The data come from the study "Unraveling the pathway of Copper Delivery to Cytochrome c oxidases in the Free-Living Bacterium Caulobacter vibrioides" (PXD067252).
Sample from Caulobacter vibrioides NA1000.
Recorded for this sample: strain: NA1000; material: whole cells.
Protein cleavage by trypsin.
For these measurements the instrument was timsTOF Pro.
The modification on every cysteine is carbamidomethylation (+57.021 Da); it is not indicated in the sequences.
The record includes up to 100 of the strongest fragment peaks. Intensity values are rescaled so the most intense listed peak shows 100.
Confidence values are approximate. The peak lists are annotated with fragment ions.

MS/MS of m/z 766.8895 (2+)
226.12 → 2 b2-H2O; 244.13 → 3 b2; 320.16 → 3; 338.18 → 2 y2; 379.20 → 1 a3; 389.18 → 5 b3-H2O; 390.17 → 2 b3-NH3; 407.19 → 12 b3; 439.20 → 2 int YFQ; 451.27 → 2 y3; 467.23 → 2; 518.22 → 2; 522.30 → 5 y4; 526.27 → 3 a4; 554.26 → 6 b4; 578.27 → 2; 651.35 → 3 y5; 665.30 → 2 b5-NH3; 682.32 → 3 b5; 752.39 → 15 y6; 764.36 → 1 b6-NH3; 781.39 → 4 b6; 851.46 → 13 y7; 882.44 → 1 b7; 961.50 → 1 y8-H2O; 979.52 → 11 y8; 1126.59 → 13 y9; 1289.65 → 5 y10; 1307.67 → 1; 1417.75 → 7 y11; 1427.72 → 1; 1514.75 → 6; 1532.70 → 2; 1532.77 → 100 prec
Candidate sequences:
1. DKYFQVTEALYR [very strong]
Calculated mass: 1531.7671 Da; Mass error: -1.7 ppm; Share of listed intensity explained: 92%; Bonds covered: 10 of 11; Protein match: Thiol:disulfide interchange protein dsbA (CCNA_00379, A0A0H3C562); Residues: 104-115; Observed mass: 1531.764 Da; Stretches of unproven order: Y11-R12